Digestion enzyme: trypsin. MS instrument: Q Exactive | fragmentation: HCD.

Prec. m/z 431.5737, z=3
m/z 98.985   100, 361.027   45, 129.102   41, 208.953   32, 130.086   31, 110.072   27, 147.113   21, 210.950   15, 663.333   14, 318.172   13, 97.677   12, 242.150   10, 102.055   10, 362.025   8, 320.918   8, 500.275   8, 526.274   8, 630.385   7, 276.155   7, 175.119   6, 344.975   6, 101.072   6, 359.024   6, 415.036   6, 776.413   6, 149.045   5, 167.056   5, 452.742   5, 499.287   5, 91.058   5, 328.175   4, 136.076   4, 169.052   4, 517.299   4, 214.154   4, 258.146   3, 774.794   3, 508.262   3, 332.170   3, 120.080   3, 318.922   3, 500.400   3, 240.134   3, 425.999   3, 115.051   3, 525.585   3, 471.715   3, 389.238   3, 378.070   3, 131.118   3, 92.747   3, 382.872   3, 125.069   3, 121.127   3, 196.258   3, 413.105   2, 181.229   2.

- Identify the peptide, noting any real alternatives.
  {"GGGRPTHLQLEK": "99%"}

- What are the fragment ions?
  147.113 is y1+; 276.155 is y2+; 389.238 is y3+; 517.299 is y4+; 630.385 is y5+; 115.051 is b2+; 328.175 is b4+; 526.274 is b6+; 663.333 is b7+; 332.170 is b7++; 776.413 is b8+; 452.742 is b9++; 129.102 is y1-H2O+; 130.086 is y1-NH3+; 258.146 is y2-H2O+; 499.287 is y4-H2O+; 500.275 is y4-NH3+; 508.262 is b6-H2O+; 101.072 is imm. Q; 102.055 is imm. E; 110.072 is imm. H

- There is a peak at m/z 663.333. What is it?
  m/z: 663.333 | Ion: b7+ | Description: the first 7 residues (GGGRPTH), charge 1+